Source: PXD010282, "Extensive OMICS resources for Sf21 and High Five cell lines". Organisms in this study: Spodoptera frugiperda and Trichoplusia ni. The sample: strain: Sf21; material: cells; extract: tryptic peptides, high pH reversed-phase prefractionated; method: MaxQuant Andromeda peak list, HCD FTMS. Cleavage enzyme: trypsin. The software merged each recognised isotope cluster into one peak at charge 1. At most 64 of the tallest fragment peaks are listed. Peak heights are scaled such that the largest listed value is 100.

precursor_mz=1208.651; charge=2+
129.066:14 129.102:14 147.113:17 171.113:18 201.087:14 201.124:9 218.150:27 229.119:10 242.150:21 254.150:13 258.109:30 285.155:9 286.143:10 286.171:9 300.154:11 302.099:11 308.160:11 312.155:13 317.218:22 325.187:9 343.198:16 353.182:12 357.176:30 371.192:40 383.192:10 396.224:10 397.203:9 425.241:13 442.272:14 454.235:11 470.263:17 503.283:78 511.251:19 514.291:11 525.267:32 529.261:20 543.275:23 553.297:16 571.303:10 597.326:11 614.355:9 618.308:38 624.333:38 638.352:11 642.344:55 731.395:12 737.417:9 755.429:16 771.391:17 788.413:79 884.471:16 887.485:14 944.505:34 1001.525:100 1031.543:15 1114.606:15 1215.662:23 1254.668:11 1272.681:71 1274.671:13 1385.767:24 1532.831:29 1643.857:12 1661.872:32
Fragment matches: 129.066 = int. GA; 129.102 = y1-H2O; 147.113 = y1; 171.113 = b2; 201.087 = int. AE; 201.124 = y2-NH3; 218.150 = y2; 229.119 = int. EV; 242.150 = b3; 258.109 = int. GAE; 300.154 = int. AEV; 302.099 = int. DGE; 317.218 = y3; 343.198 = a4; 353.182 = b4-H2O; 357.176 = int. GAEV; 371.192 = b4; 470.263 = b5; 503.283 = y5; 553.297 = b6-H2O; 571.303 = b6; 614.355 = a7; 618.308 = y6; 624.333 = b7-H2O; 642.344 = b7; 731.395 = y7; 737.417 = b8-H2O; 755.429 = b8; 771.391 = y8-NH3; 788.413 = y8; 884.471 = b9; 887.485 = y9; 944.505 = y10; 1001.525 = y11; 1031.543 = b10; 1114.606 = y12; 1215.662 = y13; 1254.668 = y14-H2O; 1272.681 = y14; 1385.767 = y15; 1532.831 = y16; 1643.857 = y17-H2O; 1661.872 = y17
Match: LGAEVTAIEFLGTIGGVGIDGEVAK
Confidence in the match: 0.99
Chemical formula: C108H178N26O36
Share of listed intensity explained: 80%
Bonds covered: 22 of 24
Measured neutral mass: 2415.287 Da